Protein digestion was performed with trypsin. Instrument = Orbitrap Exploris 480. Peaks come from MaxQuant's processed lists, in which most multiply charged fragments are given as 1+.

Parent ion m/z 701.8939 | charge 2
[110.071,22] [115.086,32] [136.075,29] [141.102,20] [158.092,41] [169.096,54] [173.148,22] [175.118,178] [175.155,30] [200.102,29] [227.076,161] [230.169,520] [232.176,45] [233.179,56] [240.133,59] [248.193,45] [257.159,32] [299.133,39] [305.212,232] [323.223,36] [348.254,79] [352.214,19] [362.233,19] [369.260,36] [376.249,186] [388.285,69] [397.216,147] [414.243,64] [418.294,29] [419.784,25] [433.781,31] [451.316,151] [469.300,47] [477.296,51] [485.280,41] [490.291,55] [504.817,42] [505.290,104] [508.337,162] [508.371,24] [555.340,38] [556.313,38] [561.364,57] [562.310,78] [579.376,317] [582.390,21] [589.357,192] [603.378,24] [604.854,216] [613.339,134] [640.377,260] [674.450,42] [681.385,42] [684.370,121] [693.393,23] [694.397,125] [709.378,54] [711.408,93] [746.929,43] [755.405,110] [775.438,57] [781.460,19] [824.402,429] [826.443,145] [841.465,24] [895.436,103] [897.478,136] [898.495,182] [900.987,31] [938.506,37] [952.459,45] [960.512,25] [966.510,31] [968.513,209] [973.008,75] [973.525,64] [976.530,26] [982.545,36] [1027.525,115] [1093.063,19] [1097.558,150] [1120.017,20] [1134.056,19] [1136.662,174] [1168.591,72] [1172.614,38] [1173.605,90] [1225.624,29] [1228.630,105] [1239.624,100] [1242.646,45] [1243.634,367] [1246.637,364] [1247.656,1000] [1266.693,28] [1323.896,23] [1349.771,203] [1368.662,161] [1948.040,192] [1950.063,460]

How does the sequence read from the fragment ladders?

Precursor m/z = 701.8939, charge = 2+, neutral mass = 1401.773 Da.

y ladder as read from the C-terminus, with water plus a proton (19.018) as the base:
y1 451.316: +432.298 = K(+304.21)
y2 508.337: +57.021 = G
y3 579.376: +71.039 = A
y4 694.397: +115.021 = D
y5 841.465: +147.068 = F
y6 898.495: +57.030 = G
y7 1027.525: +129.030 = E
Beyond the last y ion, up to the whole peptide (MH+): 375.26 = A with the terminal +304.21

b-ion ladder, read starting at the N-terminus, from a single proton (1.007):
b1 376.249: +375.242 = A with the terminal +304.21
b2 505.290: +129.041 = E
b3 562.310: +57.020 = G
b4 709.378: +147.068 = F
b5 824.402: +115.024 = D
b6 895.436: +71.034 = A
b7 952.459: +57.023 = G
Spacing between the final b ion and MH+ minus water: 432.31 = K(+304.21)

Peptide matched to the spectrum: (tmtpro)-AEGFDAGK(tmtpro), computed mass 1401.775 Da.

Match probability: 99%
Fragment assignments: 824.402 is b5, 579.376 is y3, 305.212 is intact tag, 376.249 is b1, 898.495 is y6, 508.337 is y2, 451.316 is y1, 694.397 is y4, 1027.525 is y7, 505.290 is b2, 895.436 is b6, 348.254 is a1, 562.310 is b3, 561.364 is y3-H2O, 709.378 is b4, 477.296 is a2, 952.459 is b7, 681.385 is a4, 841.465 is y5